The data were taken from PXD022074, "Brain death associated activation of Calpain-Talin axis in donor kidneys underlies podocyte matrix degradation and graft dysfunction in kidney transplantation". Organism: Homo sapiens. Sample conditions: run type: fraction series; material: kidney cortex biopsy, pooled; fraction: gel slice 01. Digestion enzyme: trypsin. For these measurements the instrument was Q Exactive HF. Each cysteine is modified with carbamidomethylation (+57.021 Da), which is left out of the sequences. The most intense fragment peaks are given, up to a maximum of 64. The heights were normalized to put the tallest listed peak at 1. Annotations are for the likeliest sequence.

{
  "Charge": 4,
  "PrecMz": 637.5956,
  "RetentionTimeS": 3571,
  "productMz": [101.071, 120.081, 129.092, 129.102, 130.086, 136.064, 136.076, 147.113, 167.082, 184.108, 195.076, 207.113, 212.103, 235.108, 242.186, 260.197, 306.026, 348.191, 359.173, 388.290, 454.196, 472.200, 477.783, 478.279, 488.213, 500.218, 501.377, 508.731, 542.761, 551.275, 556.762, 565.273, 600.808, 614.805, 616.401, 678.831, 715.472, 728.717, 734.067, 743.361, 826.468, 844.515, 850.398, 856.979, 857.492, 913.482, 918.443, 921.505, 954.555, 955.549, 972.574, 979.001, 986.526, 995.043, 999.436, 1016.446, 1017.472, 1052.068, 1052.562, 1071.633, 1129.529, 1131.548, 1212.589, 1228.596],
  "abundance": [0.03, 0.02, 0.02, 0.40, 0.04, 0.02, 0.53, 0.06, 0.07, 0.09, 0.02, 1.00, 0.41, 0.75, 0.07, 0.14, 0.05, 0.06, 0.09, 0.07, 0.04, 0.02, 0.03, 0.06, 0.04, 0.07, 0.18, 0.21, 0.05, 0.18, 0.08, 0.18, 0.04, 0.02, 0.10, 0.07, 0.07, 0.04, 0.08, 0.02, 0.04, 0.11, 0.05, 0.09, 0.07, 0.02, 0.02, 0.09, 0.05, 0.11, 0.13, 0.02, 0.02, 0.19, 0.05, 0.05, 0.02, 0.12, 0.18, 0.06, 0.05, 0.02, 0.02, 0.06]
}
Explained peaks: imm. Q (101.07), imm. F (120.08), y1-18 (129.10), y1-17 (130.09), imm. Y (136.08), y1 (147.11), internal PN-28 (184.11), a2 (207.11), internal PN (212.10), b2 (235.11), y2-18 (242.19), y2 (260.20), b3 (348.19), internal PNF (359.17), y3 (388.29), internal QEVD (472.20), y8-18(2+) (477.78), y8-17(2+) (478.28), internal PNFE (488.21), y4 (501.38), y5 (616.40), y6 (715.47), y19(3+) (734.07), y7 (844.52), y15(2+) (856.98), y16(2+) (921.51), y8-18 (954.56), y8-17 (955.55), y8 (972.57), y17-17(2+) (986.53), y17(2+) (995.04), y18(2+) (1052.07), y18(2+) M+1 (1052.56), y9 (1071.63)
Sequences that fit:
1) AYIPNFESGRNNLVQEVDLKLK (very strong)
Elemental formula: C114H183N31O35 | Precursor mass error: +1.6 ppm | Explained intensity: 76% | Protein: Low-density lipoprotein receptor-related protein 2 (LRP2, P98164) | Organism: Homo sapiens | Measured neutral mass: 2546.353 Da | Residues whose order the peaks leave open: A1-Y2, S8-L13